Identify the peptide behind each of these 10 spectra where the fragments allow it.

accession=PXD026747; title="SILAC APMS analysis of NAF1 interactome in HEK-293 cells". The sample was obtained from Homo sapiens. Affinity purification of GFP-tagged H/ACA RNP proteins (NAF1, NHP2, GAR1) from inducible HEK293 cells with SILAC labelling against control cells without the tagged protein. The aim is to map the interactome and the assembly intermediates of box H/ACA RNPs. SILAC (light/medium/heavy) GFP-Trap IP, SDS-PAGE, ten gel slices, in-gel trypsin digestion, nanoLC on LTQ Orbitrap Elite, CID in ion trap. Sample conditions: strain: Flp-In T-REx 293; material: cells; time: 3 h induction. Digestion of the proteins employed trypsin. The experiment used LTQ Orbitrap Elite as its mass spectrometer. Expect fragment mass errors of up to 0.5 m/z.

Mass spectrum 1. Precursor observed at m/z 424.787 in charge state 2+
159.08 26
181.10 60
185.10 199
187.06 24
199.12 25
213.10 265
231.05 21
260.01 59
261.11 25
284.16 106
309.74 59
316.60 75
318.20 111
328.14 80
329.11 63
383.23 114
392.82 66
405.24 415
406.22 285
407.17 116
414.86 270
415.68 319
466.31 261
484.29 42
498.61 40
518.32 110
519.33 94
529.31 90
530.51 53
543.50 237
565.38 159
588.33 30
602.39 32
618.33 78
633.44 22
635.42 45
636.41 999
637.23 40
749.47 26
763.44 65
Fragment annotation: {"y1": 181.10, "y4": 466.31, "y5": 565.38, "y6": 636.41, "y7": 749.47, "b2": 213.10, "b3": 284.16, "b4": 383.23, "b5": 484.29, "y6-H2O": 618.33, "a2": 185.10, "precursor-H2O++": 415.68, "y6 isotope": 637.23}
Plausible peptides:
  VLAVTAIR(+6): 99%
PTMs: a heavy SILAC label on R8
Calculated monoisotopic mass: 847.5587 Da
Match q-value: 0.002
Taxon: Homo sapiens

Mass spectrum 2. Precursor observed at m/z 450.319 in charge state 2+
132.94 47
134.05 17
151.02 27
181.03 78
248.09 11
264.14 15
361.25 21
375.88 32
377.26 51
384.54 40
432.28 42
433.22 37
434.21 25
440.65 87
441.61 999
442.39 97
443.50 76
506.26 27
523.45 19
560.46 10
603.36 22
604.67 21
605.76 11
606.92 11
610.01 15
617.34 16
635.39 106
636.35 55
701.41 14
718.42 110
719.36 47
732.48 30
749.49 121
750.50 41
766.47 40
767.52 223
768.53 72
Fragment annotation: {"y1": 151.02, "y5": 635.39, "y6": 767.52, "b5": 636.35, "b6": 749.49, "y5-H2O": 617.34, "b6-NH3": 732.48, "precursor-H2O++": 441.61, "y6 isotope": 768.53}
Plausible peptides:
  K(+4)K(+4)EEIIK(+4): 60%
  K(+4)K(+4)EELLK(+4): 30%
  K(+4)K(+4)EEILK(+4): 10%

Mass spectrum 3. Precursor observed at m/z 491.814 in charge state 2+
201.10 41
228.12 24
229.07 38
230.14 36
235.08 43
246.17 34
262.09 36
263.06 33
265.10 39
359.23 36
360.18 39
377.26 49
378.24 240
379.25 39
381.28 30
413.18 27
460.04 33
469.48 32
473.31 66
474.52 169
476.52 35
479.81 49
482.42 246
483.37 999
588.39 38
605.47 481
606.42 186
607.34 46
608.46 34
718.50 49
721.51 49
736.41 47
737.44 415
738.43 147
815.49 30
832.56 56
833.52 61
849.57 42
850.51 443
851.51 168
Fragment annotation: {"y2": 265.10, "y3": 378.24, "y5": 606.42, "y6": 737.44, "y7": 850.51, "b2": 246.17, "b3": 377.26, "b5": 605.47, "b6": 718.50, "y7-NH3": 833.52, "b3-H2O": 359.23, "b4-NH3": 473.31, "b7-NH3": 815.49, "y3 isotope": 379.25, "y5 isotope": 607.34, "y6 isotope": 738.43, "y7 isotope": 851.51}
Plausible peptides:
  K(+4)LMLDLNK(+4): 99%
PTMs: a SILAC label on K1 and a SILAC label on K8
Calculated monoisotopic mass: 981.6133 Da
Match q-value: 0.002
Taxon: Homo sapiens

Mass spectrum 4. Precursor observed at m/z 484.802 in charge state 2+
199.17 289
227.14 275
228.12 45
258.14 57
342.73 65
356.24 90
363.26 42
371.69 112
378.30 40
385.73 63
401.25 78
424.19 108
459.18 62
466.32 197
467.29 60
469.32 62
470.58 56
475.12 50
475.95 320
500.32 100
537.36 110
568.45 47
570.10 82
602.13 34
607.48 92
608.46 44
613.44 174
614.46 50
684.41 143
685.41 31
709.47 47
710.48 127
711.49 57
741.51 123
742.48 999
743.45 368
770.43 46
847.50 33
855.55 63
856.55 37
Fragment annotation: {"y3": 401.25, "y4": 500.32, "y5": 613.44, "y6": 742.48, "y6++": 371.69, "y7": 855.55, "b2": 227.14, "b3": 356.24, "b4": 469.32, "b5": 568.45, "a2": 199.17, "precursor-H2O++": 475.95, "y5 isotope": 614.46, "y6 isotope": 743.45, "y7 isotope": 856.55}
Plausible peptides:
  LLEIVSYK(+4): 99%
PTMs: a SILAC label on K8
Calculated monoisotopic mass: 967.5892 Da
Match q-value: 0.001
Taxon: Homo sapiens

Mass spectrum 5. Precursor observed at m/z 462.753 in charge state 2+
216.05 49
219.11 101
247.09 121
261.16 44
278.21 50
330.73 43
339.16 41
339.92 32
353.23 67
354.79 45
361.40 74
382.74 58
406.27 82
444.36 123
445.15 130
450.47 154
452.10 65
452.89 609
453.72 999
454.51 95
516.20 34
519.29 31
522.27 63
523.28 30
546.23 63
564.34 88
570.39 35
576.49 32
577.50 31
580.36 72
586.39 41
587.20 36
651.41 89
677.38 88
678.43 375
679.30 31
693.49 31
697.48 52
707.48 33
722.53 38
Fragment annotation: {"y2": 278.21, "y4": 406.27, "y6": 564.34, "y7": 678.43, "b2": 247.09, "b5": 519.29, "y2-NH3": 261.16, "y6-H2O": 546.23, "b4-H2O": 444.36, "b4-NH3": 445.15, "a2": 219.11, "precursor-H2O++": 453.72, "y7 isotope": 679.30}
Plausible peptides:
  VFNTGGAPR(+6): 99%
PTMs: a heavy SILAC label on R9
Calculated monoisotopic mass: 923.4920 Da
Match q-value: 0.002
Taxon: Homo sapiens

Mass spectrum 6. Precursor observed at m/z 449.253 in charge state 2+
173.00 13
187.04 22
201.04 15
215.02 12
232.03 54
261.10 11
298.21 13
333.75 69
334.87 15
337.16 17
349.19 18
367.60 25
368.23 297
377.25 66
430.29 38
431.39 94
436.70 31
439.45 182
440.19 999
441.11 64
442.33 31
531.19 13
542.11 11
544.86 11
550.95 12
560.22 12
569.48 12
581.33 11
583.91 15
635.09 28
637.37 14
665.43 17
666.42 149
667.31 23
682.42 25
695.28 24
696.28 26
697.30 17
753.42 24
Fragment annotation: {"y6": 666.42, "y6++": 333.75, "y7": 753.42, "y7++": 377.25, "b3": 232.03, "y7-H2O++": 368.23, "precursor-H2O++": 440.19, "y6 isotope": 667.31}
Plausible peptides:
  SGSPVATFK(+4): 95%
PTMs: a SILAC label on K9
Calculated monoisotopic mass: 896.4905 Da
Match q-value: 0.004
Taxon: Homo sapiens

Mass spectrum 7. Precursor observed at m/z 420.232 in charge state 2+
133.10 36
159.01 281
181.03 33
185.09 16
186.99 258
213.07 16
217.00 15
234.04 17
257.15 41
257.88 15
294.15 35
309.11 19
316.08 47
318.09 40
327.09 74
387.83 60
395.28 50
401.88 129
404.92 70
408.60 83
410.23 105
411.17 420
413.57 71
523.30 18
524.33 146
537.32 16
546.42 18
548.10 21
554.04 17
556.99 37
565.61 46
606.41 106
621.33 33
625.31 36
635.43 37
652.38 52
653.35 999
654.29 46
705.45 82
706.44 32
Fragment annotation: {"y1": 181.03, "y2": 294.15, "y3": 395.28, "y4": 524.33, "y5": 653.35, "y5++": 327.09, "b2": 186.99, "b3": 316.08, "y5-H2O": 635.43, "a2": 159.01, "precursor-H2O++": 411.17, "y5 isotope": 654.29}
Plausible peptides:
  SVEETLR(+6): 98%
PTMs: a heavy SILAC label on R7
Calculated monoisotopic mass: 838.4492 Da
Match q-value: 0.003

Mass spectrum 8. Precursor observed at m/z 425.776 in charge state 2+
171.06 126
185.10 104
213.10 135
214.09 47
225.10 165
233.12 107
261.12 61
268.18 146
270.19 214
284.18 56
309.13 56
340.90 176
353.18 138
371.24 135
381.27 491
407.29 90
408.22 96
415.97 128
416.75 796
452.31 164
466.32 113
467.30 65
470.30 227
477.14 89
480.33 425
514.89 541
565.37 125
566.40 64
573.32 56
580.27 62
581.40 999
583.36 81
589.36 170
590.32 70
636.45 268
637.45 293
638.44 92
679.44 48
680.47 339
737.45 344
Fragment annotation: {"y2": 268.18, "y3": 381.27, "y4": 480.33, "y5": 581.40, "y6": 680.47, "y6++": 340.90, "y7": 737.45, "b2": 171.06, "b3": 270.19, "b4": 371.24, "b5": 470.30, "b6": 583.36, "b4-H2O": 353.18, "b5-H2O": 452.31, "b6-H2O": 565.37, "precursor-H2O++": 416.75}
Plausible peptides:
  IGVTVLSR(+6): 65%
  LGVTVLSR(+6): 35%

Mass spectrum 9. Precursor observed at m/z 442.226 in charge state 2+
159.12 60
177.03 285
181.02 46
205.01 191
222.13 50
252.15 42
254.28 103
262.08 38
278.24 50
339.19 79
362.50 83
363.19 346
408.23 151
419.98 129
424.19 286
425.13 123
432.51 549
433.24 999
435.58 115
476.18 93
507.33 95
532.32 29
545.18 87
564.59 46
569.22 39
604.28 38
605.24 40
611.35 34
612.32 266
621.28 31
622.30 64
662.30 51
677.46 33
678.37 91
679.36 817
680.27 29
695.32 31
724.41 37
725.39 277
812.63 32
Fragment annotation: {"y2": 222.13, "y4": 408.23, "y5": 507.33, "y5++": 254.28, "y6": 622.30, "y7": 679.36, "b2": 205.01, "b3": 262.08, "b5": 476.18, "y6-H2O": 604.28, "y6-NH3": 605.24, "a2": 177.03, "precursor-H2O++": 433.24, "y7 isotope": 680.27}
Plausible peptides:
  GFGDVGEAK(+4): 99%
PTMs: a SILAC label on K9
Calculated monoisotopic mass: 882.4385 Da
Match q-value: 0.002
Taxon: Homo sapiens

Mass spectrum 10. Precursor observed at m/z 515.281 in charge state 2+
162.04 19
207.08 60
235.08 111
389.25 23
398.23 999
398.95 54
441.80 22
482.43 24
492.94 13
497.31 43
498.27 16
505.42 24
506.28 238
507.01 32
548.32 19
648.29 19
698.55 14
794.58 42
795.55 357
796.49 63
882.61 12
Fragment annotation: {"y4": 482.43, "y7": 795.55, "y7++": 398.23, "y8": 882.61, "y8++": 441.80, "b2": 235.08, "b5": 548.32, "y7-H2O++": 389.25, "a2": 207.08, "precursor-H2O++": 506.28, "y7 isotope": 796.49}
Plausible peptides:
  FSPTDFLAK(+4): 99%
PTMs: a SILAC label on K9
Calculated monoisotopic mass: 1028.5481 Da
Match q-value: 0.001
Taxon: Homo sapiens